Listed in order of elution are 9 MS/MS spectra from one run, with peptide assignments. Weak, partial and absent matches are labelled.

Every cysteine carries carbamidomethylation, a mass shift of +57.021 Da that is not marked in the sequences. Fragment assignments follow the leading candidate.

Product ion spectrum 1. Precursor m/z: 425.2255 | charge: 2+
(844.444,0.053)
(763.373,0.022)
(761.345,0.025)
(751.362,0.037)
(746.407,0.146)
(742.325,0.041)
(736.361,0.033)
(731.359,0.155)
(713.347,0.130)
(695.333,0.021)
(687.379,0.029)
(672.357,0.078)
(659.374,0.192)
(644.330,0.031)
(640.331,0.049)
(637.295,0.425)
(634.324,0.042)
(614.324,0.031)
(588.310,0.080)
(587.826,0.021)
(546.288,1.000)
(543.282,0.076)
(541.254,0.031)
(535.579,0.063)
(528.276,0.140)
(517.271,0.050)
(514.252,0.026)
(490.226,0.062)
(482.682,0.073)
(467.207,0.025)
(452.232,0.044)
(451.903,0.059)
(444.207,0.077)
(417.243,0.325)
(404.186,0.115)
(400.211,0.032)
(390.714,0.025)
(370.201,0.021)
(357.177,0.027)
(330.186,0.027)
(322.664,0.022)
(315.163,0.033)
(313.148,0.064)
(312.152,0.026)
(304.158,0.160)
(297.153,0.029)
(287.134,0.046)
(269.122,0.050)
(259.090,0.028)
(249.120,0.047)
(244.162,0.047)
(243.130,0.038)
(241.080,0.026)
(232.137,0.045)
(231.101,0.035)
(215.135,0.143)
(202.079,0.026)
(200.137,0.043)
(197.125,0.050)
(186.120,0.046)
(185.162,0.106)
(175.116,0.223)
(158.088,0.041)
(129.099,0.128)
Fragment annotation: 175.116 (y1), 304.158 (y2), 490.226 (y4), 637.295 (y5), 736.361 (y6), 417.243 (b4), 546.288 (b5), 158.088 (y1-NH3), 287.134 (y2-NH3), 528.276 (b5-H2O), 185.162 (a2), 241.080 (int(EE-H2O)), 259.090 (int(EE))
Hits:
1. LVFGEER - probable, 85%

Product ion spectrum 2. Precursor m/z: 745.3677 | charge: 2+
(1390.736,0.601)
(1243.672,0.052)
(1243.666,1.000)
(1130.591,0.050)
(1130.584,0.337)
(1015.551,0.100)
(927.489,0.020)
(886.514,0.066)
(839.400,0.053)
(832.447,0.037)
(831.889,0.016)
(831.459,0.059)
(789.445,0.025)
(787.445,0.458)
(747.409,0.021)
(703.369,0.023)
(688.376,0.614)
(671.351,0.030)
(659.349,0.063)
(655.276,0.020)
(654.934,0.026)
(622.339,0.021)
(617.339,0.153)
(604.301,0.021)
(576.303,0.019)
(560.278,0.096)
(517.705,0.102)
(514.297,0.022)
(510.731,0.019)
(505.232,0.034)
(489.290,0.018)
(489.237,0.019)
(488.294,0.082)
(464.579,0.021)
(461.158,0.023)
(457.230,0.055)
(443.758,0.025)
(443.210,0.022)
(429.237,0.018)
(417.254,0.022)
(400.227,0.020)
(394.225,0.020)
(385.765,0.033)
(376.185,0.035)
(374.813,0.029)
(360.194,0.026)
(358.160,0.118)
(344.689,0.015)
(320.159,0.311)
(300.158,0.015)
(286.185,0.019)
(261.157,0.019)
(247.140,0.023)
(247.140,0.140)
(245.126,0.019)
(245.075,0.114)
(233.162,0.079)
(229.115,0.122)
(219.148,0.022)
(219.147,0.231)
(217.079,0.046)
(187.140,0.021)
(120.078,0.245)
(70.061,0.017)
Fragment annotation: none
Hits: no peptide assigned
Seems to contain ions of: VFLDEVVAEANRK, charge 2, m/z 745.40; its peaks: 417.254 (y3), 488.294 (y4), 604.301 (b5), 617.339 (y5), 688.376 (y6), 703.369 (b6), 787.445 (y7), 886.514 (y8), 1015.551 (y9), 1130.584 (y10), 1243.666 (y11), 1390.736 (y12)

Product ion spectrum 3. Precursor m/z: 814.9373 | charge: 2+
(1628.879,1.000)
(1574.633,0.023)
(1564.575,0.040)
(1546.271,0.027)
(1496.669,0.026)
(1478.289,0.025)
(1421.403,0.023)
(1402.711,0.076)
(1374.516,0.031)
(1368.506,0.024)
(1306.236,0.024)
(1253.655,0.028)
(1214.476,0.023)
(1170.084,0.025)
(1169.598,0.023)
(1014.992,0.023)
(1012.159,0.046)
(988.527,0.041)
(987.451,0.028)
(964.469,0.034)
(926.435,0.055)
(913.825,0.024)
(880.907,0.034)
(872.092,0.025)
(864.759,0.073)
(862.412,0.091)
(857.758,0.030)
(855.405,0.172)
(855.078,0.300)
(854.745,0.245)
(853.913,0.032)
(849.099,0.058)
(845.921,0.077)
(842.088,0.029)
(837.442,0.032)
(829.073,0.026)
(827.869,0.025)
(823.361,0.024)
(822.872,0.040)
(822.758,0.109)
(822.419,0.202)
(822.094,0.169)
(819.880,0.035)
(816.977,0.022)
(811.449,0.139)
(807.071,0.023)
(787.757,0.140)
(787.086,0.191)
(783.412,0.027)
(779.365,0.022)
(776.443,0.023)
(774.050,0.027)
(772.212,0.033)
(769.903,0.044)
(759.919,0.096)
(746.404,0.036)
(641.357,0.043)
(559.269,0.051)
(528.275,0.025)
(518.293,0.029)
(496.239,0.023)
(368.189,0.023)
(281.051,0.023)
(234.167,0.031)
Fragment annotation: 776.443 (y7), 1402.711 (y12), 1169.598 (b10), 1253.655 (y11-H2O)
Hits:
1. ILMQMVHMGKAELK - possible, 50%
2. ILSGGNVIEGPGNFVR - unlikely, 5%
Another sequence also explains some of the peaks.

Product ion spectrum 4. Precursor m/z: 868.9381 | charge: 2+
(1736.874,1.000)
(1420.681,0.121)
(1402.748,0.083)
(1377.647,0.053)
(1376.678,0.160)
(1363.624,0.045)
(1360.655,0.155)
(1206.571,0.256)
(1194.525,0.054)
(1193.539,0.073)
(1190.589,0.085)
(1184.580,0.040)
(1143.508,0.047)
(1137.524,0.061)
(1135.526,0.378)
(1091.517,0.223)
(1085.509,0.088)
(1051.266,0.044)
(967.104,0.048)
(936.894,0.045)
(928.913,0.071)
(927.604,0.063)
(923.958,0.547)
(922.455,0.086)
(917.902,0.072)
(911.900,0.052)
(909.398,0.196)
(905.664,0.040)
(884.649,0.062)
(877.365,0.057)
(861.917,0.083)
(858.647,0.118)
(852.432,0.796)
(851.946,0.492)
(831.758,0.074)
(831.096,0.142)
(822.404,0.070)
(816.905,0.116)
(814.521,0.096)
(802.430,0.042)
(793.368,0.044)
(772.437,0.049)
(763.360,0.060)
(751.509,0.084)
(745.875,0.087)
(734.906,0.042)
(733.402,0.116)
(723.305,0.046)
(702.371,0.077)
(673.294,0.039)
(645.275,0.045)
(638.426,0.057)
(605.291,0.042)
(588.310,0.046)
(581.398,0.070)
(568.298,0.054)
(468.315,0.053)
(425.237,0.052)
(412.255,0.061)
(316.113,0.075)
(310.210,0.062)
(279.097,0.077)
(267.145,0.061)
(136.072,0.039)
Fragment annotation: 763.360 (y7), 1363.624 (y13), 645.275 (y6-NH3), 1736.874 (precursor)
Hits:
1. ILFAEDTAITSGDLDR - possible, 55%

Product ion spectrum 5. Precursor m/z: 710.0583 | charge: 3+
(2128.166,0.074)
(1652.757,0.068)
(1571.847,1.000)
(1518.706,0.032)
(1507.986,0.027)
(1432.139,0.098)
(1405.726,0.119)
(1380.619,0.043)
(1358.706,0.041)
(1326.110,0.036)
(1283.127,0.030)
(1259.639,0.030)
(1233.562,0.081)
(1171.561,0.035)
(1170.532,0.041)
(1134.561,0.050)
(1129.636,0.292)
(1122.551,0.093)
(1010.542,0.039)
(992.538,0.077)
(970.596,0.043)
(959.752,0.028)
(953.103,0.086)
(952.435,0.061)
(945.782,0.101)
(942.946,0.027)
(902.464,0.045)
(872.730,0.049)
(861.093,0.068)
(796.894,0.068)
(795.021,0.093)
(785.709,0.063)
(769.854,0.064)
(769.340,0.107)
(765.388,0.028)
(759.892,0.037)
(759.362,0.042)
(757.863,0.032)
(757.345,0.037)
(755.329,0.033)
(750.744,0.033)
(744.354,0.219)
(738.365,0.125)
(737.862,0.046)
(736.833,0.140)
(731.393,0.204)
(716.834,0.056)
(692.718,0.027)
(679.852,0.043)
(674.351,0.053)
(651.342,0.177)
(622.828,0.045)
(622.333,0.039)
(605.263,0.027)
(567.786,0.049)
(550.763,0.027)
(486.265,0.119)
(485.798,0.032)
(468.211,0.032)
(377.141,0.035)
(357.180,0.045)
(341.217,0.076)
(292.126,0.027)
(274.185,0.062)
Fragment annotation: none
Hits: no confident match

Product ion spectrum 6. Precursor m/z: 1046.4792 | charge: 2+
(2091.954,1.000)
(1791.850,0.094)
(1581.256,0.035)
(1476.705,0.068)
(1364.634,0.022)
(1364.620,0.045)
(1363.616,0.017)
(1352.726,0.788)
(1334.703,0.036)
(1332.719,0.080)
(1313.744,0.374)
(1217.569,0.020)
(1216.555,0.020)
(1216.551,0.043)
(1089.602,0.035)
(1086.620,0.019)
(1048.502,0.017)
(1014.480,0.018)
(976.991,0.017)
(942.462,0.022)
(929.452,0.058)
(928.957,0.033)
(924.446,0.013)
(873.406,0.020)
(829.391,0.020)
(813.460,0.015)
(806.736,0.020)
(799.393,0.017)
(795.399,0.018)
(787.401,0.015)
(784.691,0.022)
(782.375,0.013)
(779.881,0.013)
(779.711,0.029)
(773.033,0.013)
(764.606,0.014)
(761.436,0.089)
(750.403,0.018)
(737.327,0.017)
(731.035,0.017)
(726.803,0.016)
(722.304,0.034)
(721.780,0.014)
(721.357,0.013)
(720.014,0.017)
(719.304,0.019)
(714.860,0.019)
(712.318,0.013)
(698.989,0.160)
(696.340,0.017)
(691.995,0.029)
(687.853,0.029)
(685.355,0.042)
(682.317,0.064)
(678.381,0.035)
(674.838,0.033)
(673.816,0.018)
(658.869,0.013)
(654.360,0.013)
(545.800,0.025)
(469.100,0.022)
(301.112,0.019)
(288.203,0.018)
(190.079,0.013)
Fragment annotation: none
Hits: no peptide assigned

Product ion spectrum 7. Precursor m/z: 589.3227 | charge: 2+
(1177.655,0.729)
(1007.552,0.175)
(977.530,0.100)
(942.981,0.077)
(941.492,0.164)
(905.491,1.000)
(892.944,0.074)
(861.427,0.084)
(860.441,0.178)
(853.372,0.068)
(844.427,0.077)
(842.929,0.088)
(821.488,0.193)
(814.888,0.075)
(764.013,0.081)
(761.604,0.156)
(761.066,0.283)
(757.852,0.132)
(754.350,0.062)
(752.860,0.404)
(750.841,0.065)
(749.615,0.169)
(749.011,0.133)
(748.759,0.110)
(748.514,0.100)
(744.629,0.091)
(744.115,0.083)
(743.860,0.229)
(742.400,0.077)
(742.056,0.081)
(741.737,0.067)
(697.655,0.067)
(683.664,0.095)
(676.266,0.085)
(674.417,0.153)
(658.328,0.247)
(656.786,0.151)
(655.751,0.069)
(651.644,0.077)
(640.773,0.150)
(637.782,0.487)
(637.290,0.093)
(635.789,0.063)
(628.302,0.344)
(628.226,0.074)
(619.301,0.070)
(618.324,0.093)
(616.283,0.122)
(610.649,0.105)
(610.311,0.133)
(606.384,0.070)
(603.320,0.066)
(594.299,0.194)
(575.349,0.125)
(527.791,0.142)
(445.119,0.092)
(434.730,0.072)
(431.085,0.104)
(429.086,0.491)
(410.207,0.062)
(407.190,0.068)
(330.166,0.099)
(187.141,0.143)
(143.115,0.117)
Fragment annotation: none
Hits: not identified

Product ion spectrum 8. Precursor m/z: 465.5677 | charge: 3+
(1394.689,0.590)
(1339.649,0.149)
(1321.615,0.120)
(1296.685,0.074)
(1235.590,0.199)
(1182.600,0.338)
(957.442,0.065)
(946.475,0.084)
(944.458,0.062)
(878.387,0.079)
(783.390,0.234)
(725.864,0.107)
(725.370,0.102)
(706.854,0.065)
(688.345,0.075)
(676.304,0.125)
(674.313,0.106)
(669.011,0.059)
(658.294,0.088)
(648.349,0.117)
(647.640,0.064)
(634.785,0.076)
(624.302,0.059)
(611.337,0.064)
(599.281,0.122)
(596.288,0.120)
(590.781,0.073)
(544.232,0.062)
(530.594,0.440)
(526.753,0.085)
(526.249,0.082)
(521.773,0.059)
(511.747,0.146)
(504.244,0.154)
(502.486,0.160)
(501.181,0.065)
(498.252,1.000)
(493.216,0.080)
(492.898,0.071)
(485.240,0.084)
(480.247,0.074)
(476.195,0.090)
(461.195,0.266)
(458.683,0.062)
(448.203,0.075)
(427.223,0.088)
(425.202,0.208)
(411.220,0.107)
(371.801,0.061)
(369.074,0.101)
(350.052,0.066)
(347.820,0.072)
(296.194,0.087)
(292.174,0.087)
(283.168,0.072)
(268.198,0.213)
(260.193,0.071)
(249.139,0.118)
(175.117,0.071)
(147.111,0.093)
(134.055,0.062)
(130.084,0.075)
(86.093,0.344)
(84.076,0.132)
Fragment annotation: none
Hits: no confident match

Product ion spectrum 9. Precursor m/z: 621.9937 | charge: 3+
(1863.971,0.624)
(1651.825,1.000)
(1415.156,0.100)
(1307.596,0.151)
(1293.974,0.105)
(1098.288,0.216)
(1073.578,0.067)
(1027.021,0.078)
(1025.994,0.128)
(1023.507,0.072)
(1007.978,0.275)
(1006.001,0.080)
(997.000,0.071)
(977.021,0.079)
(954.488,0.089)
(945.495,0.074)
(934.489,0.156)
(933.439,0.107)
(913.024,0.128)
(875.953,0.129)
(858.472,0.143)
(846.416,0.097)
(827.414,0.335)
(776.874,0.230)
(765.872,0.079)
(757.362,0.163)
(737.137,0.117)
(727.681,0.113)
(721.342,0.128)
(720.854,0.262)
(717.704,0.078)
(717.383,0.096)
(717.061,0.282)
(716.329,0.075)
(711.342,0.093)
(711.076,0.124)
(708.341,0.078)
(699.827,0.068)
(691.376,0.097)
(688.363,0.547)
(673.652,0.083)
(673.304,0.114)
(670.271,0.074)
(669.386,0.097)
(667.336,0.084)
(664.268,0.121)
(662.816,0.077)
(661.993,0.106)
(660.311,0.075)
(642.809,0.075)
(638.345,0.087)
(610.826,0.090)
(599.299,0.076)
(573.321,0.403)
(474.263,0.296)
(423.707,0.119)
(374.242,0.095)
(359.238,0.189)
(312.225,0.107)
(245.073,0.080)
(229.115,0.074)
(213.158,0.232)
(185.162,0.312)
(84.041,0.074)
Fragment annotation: none
Hits: none found

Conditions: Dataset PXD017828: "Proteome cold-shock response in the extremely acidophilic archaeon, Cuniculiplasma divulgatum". Sample species: Cuniculiplasma divulgatum. Sample details: strain: S5 (JCM 30642T); material: cells; medium: modified DSMZ medium 88. The proteins underwent trypsin digestion.